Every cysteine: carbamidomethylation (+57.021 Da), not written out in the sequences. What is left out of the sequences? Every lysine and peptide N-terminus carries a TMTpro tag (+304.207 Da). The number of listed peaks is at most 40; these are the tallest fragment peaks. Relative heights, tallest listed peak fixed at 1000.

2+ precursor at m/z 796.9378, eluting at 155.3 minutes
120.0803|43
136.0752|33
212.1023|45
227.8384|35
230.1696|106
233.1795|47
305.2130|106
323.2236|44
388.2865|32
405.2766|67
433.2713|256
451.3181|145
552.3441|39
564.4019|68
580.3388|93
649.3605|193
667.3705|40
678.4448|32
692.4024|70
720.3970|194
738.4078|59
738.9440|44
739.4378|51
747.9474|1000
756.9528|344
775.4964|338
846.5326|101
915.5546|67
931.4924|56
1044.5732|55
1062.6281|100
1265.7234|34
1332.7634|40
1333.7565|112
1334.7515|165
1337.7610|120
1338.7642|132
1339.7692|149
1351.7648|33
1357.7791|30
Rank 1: QFS[Phospho]APNLK
ID confidence: 99%
Modified residues: phosphorylation on S3
Chemical formula: C57[13C]14H116N13[15N]4O21P
Bonds covered: 7 of 7
Species: Homo sapiens
Observed mass: 1591.861 Da
Stretches of unproven order: none
Peak annotations: {"747.95": "precursor-H3PO4++", "775.50": "y4", "433.27": "b1", "720.40": "b4-H3PO4", "649.36": "b3-H3PO4", "451.32": "y1", "305.21": "whole tag", "846.53": "y5", "1062.63": "y7-H3PO4", "580.34": "b2", "564.40": "y2", "405.28": "a1", "915.55": "y6-H3PO4", "931.49": "b6-H3PO4", "1044.57": "b7-H3PO4", "212.10": "internal-PN", "120.08": "F immonium", "552.34": "a2", "678.44": "y3"}

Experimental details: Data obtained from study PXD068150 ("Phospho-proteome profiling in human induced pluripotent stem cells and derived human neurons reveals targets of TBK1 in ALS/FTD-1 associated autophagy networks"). Taxonomy: Homo sapiens. Sample conditions: method: TMTpro 18-plex, Orbitrap HCD MS2. Protein digestion was performed with trypsin. For these spectra the fragmentation method was HCD.